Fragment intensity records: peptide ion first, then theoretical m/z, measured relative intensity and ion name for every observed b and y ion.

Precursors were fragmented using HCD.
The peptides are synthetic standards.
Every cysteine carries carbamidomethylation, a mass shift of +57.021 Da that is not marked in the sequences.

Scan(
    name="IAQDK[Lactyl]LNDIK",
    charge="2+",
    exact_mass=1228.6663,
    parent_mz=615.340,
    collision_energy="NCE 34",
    Mz=np.array([147.113, 185.128, 260.197, 313.187, 375.224, 401.737, 428.214, 489.267, 523.280, 558.798, 602.351, 628.330, 802.467, 855.457, 917.494, 970.484, 1045.552, 1116.589]),
    RelativeIntensity=np.array([504, 436, 602, 80, 206, 22, 58, 582, 79, 61, 512, 42, 442, 814, 1000, 64, 534, 813]),
    label=["y1", "b2", "y2", "b3", "y3", "y6^2", "b4", "y4", "y8^2", "y9^2", "y5", "b5", "y6", "b7", "y7", "b8", "y8", "y9"]
)

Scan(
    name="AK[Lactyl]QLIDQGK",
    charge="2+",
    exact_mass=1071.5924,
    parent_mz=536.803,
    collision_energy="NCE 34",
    Mz=np.array([147.113, 204.134, 272.160, 332.193, 400.219, 401.227, 447.220, 501.285, 513.303, 560.304, 673.388, 801.446]),
    RelativeIntensity=np.array([712, 358, 1000, 404, 369, 83, 621, 96, 90, 524, 727, 579]),
    label=["y1", "y2", "b2", "y3", "b3", "y7^2", "y4", "y8^2", "b4", "y5", "y6", "y7"]
)

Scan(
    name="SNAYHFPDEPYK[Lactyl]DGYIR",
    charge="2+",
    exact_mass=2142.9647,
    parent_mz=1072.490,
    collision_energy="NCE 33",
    Mz=np.array([175.119, 202.082, 273.119, 288.203, 436.183, 508.288, 573.242, 720.310, 1083.547, 1212.589, 1327.616, 1424.669, 1571.738, 1708.797]),
    RelativeIntensity=np.array([161, 102, 166, 48, 57, 333, 365, 205, 272, 327, 65, 1000, 290, 79]),
    label=["y1", "b2", "b3", "y2", "b4", "y4", "b5", "b6", "y8", "y9", "y10", "y11", "y12", "y13"]
)

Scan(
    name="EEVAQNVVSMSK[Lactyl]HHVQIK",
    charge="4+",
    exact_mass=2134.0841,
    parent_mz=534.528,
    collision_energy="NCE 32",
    Mz=np.array([147.113, 259.092, 260.197, 358.161, 388.255, 422.892, 429.198, 481.283, 487.324, 504.577, 524.799, 557.257, 569.638, 590.319, 624.383, 633.835, 671.299, 683.369, 687.832, 732.903, 761.442, 770.368, 789.925, 853.954, 889.473, 961.558, 1048.590, 1179.630]),
    RelativeIntensity=np.array([227, 43, 115, 76, 66, 48, 41, 102, 69, 29, 242, 52, 21, 188, 109, 1000, 218, 479, 72, 37, 120, 61, 147, 14, 5, 13, 45, 7]),
    label=["y1", "b2", "y2", "b3", "y3", "y10^3", "b4", "y7^2", "y4", "b13^3", "y8^2", "b5", "y14^3", "y9^2", "y5", "y10^2", "b6", "y11^2", "b12^2", "y12^2", "y6", "b7", "y13^2", "y14^2", "y15^2", "y7", "y8", "y9"]
)

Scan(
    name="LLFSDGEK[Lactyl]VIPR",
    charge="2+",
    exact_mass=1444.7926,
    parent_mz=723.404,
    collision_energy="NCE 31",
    Mz=np.array([175.119, 227.175, 272.172, 374.244, 385.256, 435.756, 461.276, 531.279, 536.785, 610.320, 633.324, 636.348, 684.440, 762.367, 813.483, 870.504, 985.531, 1061.551, 1072.563, 1174.635, 1219.632, 1271.688, 1332.716]),
    RelativeIntensity=np.array([431, 1000, 937, 11, 409, 17, 37, 54, 23, 101, 19, 12, 172, 13, 55, 470, 311, 35, 797, 3, 751, 12, 29]),
    label=["y1", "b2", "y2", "b3", "y3", "y7^2", "b4", "b9^2", "y9^2", "y10^2", "b6", "b11^2", "y5", "b7", "y6", "y7", "y8", "b9", "y9", "b10", "y10", "b11", "y11"]
)